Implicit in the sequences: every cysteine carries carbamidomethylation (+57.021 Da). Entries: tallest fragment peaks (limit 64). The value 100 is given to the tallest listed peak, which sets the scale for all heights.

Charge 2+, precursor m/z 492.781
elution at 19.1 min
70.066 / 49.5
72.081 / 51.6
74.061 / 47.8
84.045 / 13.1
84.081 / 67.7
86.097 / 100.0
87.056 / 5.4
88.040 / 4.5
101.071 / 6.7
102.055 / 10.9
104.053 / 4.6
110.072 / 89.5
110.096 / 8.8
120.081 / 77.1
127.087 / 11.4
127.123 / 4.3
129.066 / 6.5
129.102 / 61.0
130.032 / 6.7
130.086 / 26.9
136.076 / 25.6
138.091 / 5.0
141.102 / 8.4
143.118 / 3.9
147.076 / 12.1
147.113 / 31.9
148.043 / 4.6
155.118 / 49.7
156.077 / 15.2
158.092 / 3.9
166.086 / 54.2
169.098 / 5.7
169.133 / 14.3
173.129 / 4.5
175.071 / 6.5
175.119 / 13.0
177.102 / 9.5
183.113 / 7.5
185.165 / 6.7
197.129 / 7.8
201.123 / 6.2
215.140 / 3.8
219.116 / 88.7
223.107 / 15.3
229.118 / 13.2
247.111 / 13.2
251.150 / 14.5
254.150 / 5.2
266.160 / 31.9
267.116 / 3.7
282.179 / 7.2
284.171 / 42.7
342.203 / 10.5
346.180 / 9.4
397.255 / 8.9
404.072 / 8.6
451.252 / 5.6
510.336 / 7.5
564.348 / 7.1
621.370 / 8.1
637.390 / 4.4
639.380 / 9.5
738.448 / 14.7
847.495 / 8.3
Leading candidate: M(ox)VVELLHK
ID confidence: 99%
Modified residues: oxidation on M1 | Elemental formula: C44H77N11O12S | Share of listed intensity explained: 56% | Backbone bonds with an ion: 6 of 7 | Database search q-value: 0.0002 | Residues whose order the peaks leave open: M1-V2
Fragment annotation: 86.10: imm. L/I, 110.07: imm. H, 219.12: a2, 84.08: imm. K-NH3, 129.10: y1-H2O, 72.08: imm. V, 284.17: y2, 266.16: y2-H2O, 147.11: y1, 130.09: y1-NH3, 738.45: y6, 247.11: b2, 84.05: imm. E-H2O, 102.06: imm. E, 342.20: VEL internal, 639.38: y5, 346.18: b3, 397.26: y3, 621.37: y5-H2O, 510.34: y4, 183.11: b2-CH4SO, 282.18: b3-CH4SO, 104.05: imm. M, 637.39: b6-CH4SO

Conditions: The digest was prepared with trypsin. The mass spectrometer used was Q Exactive HF, with HCD as the fragmentation method.